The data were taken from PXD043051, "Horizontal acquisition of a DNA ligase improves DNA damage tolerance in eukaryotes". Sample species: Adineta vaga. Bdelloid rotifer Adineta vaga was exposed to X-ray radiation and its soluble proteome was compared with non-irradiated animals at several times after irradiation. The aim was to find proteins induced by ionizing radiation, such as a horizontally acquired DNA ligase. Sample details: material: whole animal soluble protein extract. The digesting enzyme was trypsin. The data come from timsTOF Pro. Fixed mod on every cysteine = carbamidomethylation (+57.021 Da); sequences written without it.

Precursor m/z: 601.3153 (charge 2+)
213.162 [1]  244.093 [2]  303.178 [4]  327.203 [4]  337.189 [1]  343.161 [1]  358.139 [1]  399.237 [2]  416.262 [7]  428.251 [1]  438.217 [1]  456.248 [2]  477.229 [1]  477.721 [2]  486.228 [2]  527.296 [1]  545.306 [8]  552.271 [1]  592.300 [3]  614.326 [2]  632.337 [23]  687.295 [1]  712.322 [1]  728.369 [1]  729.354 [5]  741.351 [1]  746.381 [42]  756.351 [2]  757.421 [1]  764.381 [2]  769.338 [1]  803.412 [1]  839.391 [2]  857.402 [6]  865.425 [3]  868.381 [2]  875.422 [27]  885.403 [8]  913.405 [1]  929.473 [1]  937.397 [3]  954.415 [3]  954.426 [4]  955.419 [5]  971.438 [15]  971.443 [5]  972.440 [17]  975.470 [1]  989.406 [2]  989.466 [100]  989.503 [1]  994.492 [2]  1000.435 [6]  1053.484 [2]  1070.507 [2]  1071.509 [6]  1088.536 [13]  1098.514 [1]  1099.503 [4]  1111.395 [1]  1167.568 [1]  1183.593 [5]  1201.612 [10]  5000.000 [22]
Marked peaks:
y2 +QR	303.178
y3 +L	416.262
y4 +E	545.306
y5 +S	632.337
y6 +N	746.381
y7 +E	875.422
y7^2	438.217
y8 +N	989.466
y9 +V	1088.536
b2 +LV	213.162
b3 +N	327.203
b4 +E	456.248
y3-17	399.237
y4-18	527.296
y5-18	614.326
y6-18	728.369
y6-17	729.354
y8-17	972.440
y8-18^2	486.228
y9-17	1071.509
b7-17	769.338
a4	428.251
internal NE	244.093
internal VNE	343.161
internal NEN	358.139
Peptide: LVNENSELQR, probability 99%
Mass error: +5.1 ppm | Bonds covered: 8 of 9 | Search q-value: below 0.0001 | Neutral mass: 1200.616 Da | Order not shown by the fragments: Q9-R10